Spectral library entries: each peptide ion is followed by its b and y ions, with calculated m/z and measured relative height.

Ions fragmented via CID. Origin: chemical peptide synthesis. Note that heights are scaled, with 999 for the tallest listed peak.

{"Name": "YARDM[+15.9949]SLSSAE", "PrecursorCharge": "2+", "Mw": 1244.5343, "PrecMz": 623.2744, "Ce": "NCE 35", "msms": [[219.098, 202, "y2"], [235.108, 38, "b2"], [306.130, 139, "y3"], [391.209, 126, "b3"], [393.162, 266, "y4"], [427.197, 63, "b7(2+)"], [470.713, 89, "b8(2+)"], [506.246, 164, "y5"], [514.229, 316, "b9(2+)"], [541.743, 51, "y10(2+)"], [549.748, 999, "b10(2+)"], [593.278, 89, "y6"], [653.271, 63, "b5"], [740.303, 126, "b6"], [853.387, 986, "b7"], [855.340, 63, "y8"], [940.419, 480, "b8"], [1011.441, 89, "y9"], [1027.451, 392, "b9"], [1098.488, 253, "b10"]]}

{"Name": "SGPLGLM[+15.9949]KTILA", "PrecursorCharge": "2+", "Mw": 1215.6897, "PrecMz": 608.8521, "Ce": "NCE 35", "msms": [[203.139, 140, "y2"], [242.114, 20, "b3"], [316.223, 20, "y3"], [355.198, 50, "b4"], [400.720, 10, "b8(2+)"], [412.219, 30, "b5"], [417.271, 10, "y4"], [451.244, 160, "b9(2+)"], [488.299, 20, "y9(2+)"], [507.786, 390, "b10(2+)"], [525.303, 70, "b6"], [536.825, 120, "y10(2+)"], [545.366, 70, "y5"], [564.328, 999, "b11(2+)"], [672.339, 140, "b7"], [692.401, 70, "y6"], [800.433, 40, "b8"], [805.485, 60, "y7"], [862.507, 80, "y8"], [901.481, 90, "b9"], [1014.565, 639, "b10"]]}

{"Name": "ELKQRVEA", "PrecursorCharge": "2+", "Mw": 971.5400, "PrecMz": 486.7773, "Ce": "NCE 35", "msms": [[219.098, 20, "y2"], [243.134, 40, "b2"], [365.714, 549, "y6(2+)"], [371.229, 50, "b3"], [377.732, 50, "b6(2+)"], [422.256, 999, "y7(2+)"], [442.253, 609, "b7(2+)"], [474.267, 120, "y4"], [602.326, 410, "y5"], [655.389, 30, "b5"], [730.421, 170, "y6"], [754.457, 60, "b6"]]}

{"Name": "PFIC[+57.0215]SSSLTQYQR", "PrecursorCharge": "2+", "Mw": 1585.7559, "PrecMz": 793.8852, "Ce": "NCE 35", "msms": [[245.128, 210, "b2"], [303.178, 80, "y2"], [358.213, 200, "b3"], [404.719, 90, "y6(2+)"], [448.235, 10, "y7(2+)"], [466.241, 390, "y3"], [491.751, 20, "y8(2+)"], [518.243, 200, "b4"], [535.267, 20, "y9(2+)"], [594.299, 320, "y4"], [605.275, 80, "b5"], [615.283, 50, "y10(2+)"], [671.825, 170, "y11(2+)"], [692.307, 80, "b6"], [695.347, 809, "y5"], [745.359, 40, "y12(2+)"], [779.339, 80, "b7"], [808.431, 240, "y6"], [892.423, 80, "b8"], [895.463, 430, "y7"], [982.495, 519, "y8"], [993.471, 80, "b9"], [1069.527, 849, "y9"], [1121.530, 170, "b10"], [1229.558, 999, "y10"], [1284.593, 90, "b11"], [1342.642, 519, "y11"], [1412.651, 120, "b12"], [1489.710, 30, "y12"]]}

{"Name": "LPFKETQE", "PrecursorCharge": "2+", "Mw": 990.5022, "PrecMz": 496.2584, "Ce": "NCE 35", "msms": [[148.060, 20, "y1"], [211.144, 50, "b2"], [276.119, 10, "y2"], [358.213, 40, "b3"], [377.167, 10, "y3"], [391.190, 50, "y6(2+)"], [422.732, 110, "b7(2+)"], [439.716, 999, "y7(2+)"], [615.350, 10, "b5"], [634.304, 60, "y5"], [716.398, 20, "b6"], [781.373, 200, "y6"], [844.456, 110, "b7"], [878.425, 80, "y7"]]}

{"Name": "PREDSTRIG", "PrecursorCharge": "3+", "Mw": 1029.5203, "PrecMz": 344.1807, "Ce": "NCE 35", "msms": [[189.123, 30, "y2"], [192.106, 40, "b3(2+)"], [223.640, 20, "y4(2+)"], [249.619, 999, "b4(2+)"], [254.161, 130, "b2"], [267.156, 50, "y5(2+)"], [293.135, 150, "b5(2+)"], [324.669, 20, "y6(2+)"], [383.204, 40, "b3"], [421.709, 210, "b7(2+)"], [446.272, 310, "y4"], [467.241, 190, "y8(2+)"], [478.251, 80, "b8(2+)"], [498.231, 120, "b4"], [533.304, 320, "y5"], [585.263, 20, "b5"], [648.331, 10, "y6"]]}

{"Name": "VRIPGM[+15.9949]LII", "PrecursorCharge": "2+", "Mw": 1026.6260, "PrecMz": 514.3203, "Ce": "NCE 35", "msms": [[245.186, 20, "y2"], [256.177, 10, "b2"], [369.261, 70, "b3"], [392.231, 290, "b7(2+)"], [448.773, 999, "b8(2+)"], [505.305, 50, "y4"], [659.380, 70, "y6"], [670.370, 30, "b6"], [772.464, 20, "y7"], [783.455, 210, "b7"], [896.539, 80, "b8"]]}

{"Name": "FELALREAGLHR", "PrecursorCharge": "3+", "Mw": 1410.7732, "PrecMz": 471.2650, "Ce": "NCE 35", "msms": [[175.119, 20, "y1"], [213.135, 10, "y3(2+)"], [277.118, 370, "b2"], [312.178, 20, "y2"], [365.716, 30, "b6(2+)"], [390.202, 50, "b3"], [419.736, 30, "y7(2+)"], [430.237, 20, "b7(2+)"], [461.239, 60, "b4"], [465.756, 100, "b8(2+)"], [482.283, 60, "y4"], [494.267, 10, "b9(2+)"], [511.796, 380, "y9(2+)"], [553.320, 10, "y5"], [568.338, 999, "y10(2+)"], [574.324, 20, "b5"], [619.338, 20, "b11(2+)"], [632.860, 120, "y11(2+)"], [682.363, 20, "y6"], [859.467, 10, "b7"]]}

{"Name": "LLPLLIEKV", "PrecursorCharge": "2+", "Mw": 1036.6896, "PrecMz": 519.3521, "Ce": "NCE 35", "msms": [[227.175, 260, "b2"], [246.181, 20, "y2"], [324.228, 10, "b3"], [357.742, 10, "y6(2+)"], [375.224, 30, "y3"], [406.268, 999, "y7(2+)"], [437.312, 40, "b4"], [460.813, 280, "b8(2+)"], [462.810, 160, "y8(2+)"], [488.308, 120, "y4"], [550.396, 100, "b5"], [601.392, 20, "y5"], [663.480, 150, "b6"], [792.523, 110, "b7"], [811.529, 689, "y7"], [920.618, 130, "b8"]]}

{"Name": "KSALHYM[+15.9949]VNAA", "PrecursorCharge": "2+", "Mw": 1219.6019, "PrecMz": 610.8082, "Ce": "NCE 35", "msms": [[275.135, 30, "y3"], [374.203, 20, "y4"], [400.255, 60, "b4"], [424.210, 20, "b7(2+)"], [473.744, 70, "b8(2+)"], [503.245, 30, "y9(2+)"], [521.239, 80, "y5"], [530.766, 529, "b9(2+)"], [537.314, 280, "b5"], [546.761, 40, "y10(2+)"], [566.284, 999, "b10(2+)"], [684.302, 90, "y6"], [700.378, 100, "b6"], [821.361, 120, "y7"], [847.413, 80, "b7"], [934.445, 10, "y8"], [946.482, 180, "b8"], [1005.482, 20, "y9"], [1060.524, 30, "b9"], [1092.514, 60, "y10"]]}

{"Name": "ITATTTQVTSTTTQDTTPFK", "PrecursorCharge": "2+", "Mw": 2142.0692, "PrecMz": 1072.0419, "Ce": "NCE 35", "msms": [[391.234, 210, "y3"], [492.282, 100, "y4"], [589.319, 10, "b6"], [593.329, 70, "y5"], [664.322, 20, "y12(2+)"], [708.356, 240, "y6"], [717.378, 60, "b7"], [816.446, 150, "b8"], [836.415, 120, "y7"], [917.494, 90, "b9"], [929.457, 40, "y17(2+)"], [937.463, 230, "y8"], [964.976, 20, "y18(2+)"], [1004.526, 40, "b10"], [1038.510, 350, "y9"], [1105.573, 30, "b11"], [1139.558, 300, "y10"], [1206.621, 20, "b12"], [1226.590, 509, "y11"], [1307.669, 20, "b13"], [1327.638, 999, "y12"], [1426.706, 380, "y13"], [1435.728, 80, "b14"], [1550.754, 50, "b15"], [1554.765, 150, "y14"], [1651.802, 80, "b16"], [1655.812, 120, "y15"], [1752.850, 160, "b17"], [1756.860, 50, "y16"], [1996.971, 20, "b19"]]}